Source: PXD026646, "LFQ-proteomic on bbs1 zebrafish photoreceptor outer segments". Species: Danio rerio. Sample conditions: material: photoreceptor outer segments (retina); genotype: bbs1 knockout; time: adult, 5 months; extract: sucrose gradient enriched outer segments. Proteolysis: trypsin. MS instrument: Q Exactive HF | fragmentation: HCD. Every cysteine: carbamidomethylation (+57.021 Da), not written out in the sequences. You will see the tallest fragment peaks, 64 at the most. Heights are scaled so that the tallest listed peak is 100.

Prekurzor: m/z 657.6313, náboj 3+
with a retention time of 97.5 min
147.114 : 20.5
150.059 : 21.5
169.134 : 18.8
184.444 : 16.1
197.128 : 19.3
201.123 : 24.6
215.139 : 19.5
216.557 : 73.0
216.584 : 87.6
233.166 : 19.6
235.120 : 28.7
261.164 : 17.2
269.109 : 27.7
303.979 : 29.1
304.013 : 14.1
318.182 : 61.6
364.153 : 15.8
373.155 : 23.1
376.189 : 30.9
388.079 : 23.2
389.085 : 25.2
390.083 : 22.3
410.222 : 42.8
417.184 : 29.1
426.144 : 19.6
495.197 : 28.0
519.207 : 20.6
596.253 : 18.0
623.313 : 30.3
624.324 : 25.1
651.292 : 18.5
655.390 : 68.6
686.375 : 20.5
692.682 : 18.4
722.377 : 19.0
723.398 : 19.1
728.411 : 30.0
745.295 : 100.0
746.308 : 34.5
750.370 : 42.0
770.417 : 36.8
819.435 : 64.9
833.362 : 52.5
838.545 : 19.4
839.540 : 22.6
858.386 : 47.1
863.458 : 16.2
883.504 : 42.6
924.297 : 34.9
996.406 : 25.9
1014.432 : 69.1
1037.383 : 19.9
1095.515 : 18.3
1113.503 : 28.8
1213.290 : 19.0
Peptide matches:
- HPWDDISYVLPEHMTM (90%)
Molecular formula: C89H127N21O26S2
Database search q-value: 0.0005
Source protein: ATP-citrate synthase isoform X1 (aclya, A0AC58ILN4)
Location: 1077-1092
Taxon: Danio rerio
Precursor neutral mass: 1969.872 Da
Residues whose order the peaks leave open: H1-P2, W3-Y8, P11-E12, H13-T15
Matched peaks: 1014.432 [b(8)], 833.362 [b(7)-H2O], 858.386 [y(7)], 417.184 [b(7)-H2O(2+)], 1113.503 [b(9)], 235.120 [b(2)], 373.155 [y(6)(2+)], 150.059 [y(1)], 519.207 [y(4)], 596.253 [int PEHMT], 364.153 [y(6)-H2O(2+)]
Likely also present: GLFIIDPNGIVR [z=2] - 318.182 [b(3)], 655.390 [y(6)], 770.417 [y(7)], 883.504 [y(8)]